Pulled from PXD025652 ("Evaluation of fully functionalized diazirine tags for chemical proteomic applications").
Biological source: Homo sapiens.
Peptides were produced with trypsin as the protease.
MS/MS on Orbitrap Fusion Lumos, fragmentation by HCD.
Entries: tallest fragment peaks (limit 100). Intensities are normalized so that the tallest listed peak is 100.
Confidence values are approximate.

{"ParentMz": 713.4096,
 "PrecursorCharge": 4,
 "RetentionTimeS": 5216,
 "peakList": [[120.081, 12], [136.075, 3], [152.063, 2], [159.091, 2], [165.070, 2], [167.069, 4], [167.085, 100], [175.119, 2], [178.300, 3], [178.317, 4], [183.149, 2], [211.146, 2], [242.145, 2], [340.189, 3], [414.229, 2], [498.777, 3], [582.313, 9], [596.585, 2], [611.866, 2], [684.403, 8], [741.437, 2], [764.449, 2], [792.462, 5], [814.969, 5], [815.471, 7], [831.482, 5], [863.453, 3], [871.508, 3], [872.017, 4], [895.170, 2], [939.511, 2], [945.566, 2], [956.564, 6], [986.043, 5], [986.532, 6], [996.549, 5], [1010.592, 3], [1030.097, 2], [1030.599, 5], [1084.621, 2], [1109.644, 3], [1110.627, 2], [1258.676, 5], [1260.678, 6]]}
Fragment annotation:
- 175.119: y1+ +R
- 684.403: y6+
- 831.482: y7+ +F
- 741.437: y13++
- 814.969: y14++ +F
- 871.508: y15++ +L
- 956.564: y17++ +GL
- 1030.097: y18++ +F
- 414.229: b3+ +RAW
- 582.313: b5+ +PA
- 340.189: b6++ +P
- 792.462: b7+ +L
- 939.511: b8+ +F
- 996.549: b9+ +G
- 498.777: b9++
- 1109.644: b10+ +L
- 611.866: b11++ +L
- 1010.592: b18++
- 120.081: immonium F
- 159.091: immonium W
- 815.471: y14++ isotope
- 872.017: y15++ isotope
- 1030.599: y18++ isotope
Assignment: RAWPAPLFGLLFLLSSHLFPLEAVR (confidence 99%)
Modified residues: none
Chemical formula: C140H212N34O30
Theoretical neutral mass: 2849.6109 Da
Bonds covered: 12 of 24
Organism: Homo sapiens
Neutral mass: 2849.609 Da